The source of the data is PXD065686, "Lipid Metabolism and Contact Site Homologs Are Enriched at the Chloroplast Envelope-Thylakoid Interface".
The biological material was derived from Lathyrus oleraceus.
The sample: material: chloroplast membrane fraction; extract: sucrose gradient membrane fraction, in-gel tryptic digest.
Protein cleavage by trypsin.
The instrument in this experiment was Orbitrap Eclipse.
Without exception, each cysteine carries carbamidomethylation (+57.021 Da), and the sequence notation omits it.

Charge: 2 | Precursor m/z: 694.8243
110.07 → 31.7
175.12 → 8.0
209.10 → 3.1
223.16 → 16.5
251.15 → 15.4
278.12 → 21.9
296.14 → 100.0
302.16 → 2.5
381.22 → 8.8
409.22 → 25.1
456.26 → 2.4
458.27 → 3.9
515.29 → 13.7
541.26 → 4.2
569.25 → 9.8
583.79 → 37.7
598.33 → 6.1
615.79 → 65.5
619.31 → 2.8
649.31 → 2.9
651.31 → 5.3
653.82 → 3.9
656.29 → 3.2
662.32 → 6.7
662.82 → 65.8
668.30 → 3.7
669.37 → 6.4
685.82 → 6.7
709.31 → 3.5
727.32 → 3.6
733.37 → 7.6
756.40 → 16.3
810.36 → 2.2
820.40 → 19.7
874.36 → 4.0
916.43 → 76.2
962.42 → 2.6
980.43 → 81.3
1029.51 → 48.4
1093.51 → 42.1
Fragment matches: b3 296.14, y9 980.43, y9-CH4SO 916.43, precursor-CH4SO²⁺ 662.82, y11²⁺ 615.79, y10-CH4SO 1029.51, y10 1093.51, y11-CH4SO²⁺ 583.79, immonium H 110.07, b4 409.22, b3-H2O 278.12, y8 820.40, internal HI-CO 223.16, y8-CH4SO 756.40, internal HI 251.15, y5 515.29, b5 569.25, a4 381.22, y1 175.12, y7 733.37, y6 662.32, precursor-H2O²⁺ 685.82, y7-CH4SO 669.37, y6-CH4SO 598.33, y12²⁺ 651.31, a5 541.26, b8 874.36, y4 458.27, b7 727.32, b7-H2O 709.31, b6 656.29, internal AH 209.10, y12-CH4SO²⁺ 619.31, y9-H2O 962.42, b8-CH4SO 810.36
Candidate: SAHICSAM(ox)GPSVR
Assignment confidence: near certain
Theoretical neutral mass: 1387.6337 Da; Mass error: +0.3 ppm; Bonds covered: 10 of 12; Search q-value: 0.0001; Source protein: Ribosomal protein (KIW84_074861, A0A9D4VTE2); Residues: 344-356; Taxon: Pisum sativum; Residues the ladder does not order: P10-V12